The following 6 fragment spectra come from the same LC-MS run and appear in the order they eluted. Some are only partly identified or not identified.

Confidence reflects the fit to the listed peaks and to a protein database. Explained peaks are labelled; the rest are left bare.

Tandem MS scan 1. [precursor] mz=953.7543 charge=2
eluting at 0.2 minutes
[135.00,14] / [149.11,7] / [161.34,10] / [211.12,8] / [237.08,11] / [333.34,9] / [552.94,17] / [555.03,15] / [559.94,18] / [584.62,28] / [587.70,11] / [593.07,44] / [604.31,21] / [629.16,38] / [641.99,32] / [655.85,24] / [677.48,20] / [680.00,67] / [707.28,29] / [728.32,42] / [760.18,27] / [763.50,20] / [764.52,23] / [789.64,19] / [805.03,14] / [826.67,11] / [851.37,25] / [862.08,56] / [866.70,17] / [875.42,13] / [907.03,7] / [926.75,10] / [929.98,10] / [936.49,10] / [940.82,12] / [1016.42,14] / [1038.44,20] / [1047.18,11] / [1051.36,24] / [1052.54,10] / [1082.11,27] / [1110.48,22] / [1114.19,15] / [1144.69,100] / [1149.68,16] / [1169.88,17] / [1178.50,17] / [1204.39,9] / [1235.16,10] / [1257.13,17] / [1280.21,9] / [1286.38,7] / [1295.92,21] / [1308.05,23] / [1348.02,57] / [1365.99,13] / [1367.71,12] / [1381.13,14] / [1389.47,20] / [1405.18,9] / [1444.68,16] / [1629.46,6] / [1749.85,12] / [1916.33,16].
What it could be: none found

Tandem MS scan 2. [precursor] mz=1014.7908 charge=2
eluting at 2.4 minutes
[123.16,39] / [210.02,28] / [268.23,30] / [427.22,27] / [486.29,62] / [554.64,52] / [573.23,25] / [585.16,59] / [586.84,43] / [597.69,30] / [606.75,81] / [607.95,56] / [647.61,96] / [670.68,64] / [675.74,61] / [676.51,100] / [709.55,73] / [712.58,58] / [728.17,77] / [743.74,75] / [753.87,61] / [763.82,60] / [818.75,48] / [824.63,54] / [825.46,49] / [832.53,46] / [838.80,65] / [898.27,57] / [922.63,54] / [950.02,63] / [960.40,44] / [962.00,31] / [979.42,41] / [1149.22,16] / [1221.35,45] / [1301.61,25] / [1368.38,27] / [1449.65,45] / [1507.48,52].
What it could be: unknown

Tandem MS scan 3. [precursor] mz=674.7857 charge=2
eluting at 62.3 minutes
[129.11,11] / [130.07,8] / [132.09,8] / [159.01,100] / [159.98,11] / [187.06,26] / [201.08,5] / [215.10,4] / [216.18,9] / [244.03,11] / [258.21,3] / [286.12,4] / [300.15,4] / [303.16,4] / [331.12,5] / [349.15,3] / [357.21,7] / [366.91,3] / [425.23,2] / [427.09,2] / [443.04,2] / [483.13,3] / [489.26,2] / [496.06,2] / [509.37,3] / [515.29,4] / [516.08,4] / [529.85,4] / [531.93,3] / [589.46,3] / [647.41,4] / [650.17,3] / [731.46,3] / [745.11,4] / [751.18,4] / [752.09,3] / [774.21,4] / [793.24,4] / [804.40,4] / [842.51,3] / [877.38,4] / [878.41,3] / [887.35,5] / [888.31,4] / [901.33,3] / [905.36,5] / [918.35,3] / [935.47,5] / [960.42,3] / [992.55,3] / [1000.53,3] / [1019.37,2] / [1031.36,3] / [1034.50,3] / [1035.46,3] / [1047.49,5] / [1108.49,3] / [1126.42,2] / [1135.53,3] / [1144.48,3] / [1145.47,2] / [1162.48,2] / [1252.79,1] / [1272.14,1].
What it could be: not identified

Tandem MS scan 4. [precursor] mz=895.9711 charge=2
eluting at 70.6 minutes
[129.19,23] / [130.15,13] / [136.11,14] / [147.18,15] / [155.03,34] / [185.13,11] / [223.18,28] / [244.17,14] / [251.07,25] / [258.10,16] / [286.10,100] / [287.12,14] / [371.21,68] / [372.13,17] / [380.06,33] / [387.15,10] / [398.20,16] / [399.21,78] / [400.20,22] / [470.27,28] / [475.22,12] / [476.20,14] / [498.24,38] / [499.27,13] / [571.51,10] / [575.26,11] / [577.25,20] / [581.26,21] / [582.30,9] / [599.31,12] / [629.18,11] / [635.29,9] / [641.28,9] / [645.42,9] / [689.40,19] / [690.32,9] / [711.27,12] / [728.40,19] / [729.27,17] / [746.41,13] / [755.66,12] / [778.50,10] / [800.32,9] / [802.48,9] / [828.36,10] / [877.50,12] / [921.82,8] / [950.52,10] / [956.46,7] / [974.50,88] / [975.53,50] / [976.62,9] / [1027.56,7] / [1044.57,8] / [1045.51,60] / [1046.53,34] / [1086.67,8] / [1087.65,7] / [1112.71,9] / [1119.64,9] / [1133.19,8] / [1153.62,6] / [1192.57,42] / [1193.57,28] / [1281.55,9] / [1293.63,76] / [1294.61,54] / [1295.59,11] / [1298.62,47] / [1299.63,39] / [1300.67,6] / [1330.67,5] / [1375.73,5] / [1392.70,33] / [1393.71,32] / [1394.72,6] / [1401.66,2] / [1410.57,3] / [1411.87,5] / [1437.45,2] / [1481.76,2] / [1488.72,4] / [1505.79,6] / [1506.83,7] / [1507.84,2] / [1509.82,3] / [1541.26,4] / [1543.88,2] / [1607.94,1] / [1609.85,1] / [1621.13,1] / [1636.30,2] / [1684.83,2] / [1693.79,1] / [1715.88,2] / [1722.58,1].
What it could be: unassigned

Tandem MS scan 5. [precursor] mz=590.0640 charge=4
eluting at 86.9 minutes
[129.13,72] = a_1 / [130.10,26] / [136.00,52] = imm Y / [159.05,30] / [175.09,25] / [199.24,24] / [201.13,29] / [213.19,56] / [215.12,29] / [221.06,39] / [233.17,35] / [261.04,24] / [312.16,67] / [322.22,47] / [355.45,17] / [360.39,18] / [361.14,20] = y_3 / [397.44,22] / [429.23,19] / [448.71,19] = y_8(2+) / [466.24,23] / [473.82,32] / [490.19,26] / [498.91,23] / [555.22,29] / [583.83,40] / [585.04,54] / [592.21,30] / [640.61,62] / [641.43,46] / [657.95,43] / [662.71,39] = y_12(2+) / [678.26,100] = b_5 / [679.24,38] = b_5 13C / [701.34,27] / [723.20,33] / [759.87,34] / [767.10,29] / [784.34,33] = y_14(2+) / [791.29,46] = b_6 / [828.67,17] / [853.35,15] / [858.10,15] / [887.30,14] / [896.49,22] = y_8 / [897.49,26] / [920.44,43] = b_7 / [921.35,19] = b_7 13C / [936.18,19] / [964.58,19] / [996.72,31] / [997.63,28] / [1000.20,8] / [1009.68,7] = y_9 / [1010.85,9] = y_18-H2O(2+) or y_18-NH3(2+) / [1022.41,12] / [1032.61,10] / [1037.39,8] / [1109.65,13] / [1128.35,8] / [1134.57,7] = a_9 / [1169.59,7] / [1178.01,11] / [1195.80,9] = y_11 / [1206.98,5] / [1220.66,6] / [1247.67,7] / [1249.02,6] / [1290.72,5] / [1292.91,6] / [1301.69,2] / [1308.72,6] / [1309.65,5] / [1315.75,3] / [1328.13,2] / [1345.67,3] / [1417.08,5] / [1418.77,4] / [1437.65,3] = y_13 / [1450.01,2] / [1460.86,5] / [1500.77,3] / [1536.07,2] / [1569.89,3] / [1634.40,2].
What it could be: {"RYNEDLELEDAIHTAILTLK": "95%"}
Theoretical neutral mass: 2356.2274 Da
Matched intensity: 28%
Cleavages seen: 8 of 19

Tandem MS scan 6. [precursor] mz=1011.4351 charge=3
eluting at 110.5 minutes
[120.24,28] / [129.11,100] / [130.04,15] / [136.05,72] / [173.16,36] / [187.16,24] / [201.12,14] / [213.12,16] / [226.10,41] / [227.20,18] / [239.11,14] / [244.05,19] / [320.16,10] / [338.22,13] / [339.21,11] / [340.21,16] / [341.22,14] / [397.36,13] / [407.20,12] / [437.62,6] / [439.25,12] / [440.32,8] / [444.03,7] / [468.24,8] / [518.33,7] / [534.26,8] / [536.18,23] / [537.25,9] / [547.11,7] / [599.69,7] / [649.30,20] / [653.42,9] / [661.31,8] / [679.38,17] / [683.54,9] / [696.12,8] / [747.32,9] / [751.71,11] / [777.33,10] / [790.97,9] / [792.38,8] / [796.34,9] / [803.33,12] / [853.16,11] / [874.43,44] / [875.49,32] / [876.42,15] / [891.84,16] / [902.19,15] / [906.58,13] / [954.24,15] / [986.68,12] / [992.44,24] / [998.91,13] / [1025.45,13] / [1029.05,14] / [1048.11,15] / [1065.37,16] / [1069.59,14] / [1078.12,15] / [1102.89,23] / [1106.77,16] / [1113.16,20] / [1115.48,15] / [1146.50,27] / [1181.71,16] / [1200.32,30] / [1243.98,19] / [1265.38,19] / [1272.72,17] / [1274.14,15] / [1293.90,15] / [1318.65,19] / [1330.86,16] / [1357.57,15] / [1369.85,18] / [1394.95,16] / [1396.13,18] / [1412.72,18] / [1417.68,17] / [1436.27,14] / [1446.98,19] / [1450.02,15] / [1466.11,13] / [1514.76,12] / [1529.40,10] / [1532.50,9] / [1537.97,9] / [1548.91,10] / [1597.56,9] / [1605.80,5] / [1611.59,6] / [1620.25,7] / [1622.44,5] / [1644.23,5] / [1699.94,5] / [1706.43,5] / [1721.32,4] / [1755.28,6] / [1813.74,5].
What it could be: no peptide assigned

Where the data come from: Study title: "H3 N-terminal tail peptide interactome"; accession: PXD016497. The sample is from Xenopus laevis. The sample: material: egg extract; extract: biotinylated H3.3 N-terminal tail peptide pull-down, streptavidin beads. Enzyme used for proteolysis: trypsin. The peptide ions were fragmented by HCD; the mass spectrometer was Orbitrap Fusion. Fragment masses are of low resolution, good to about 0.5 m/z.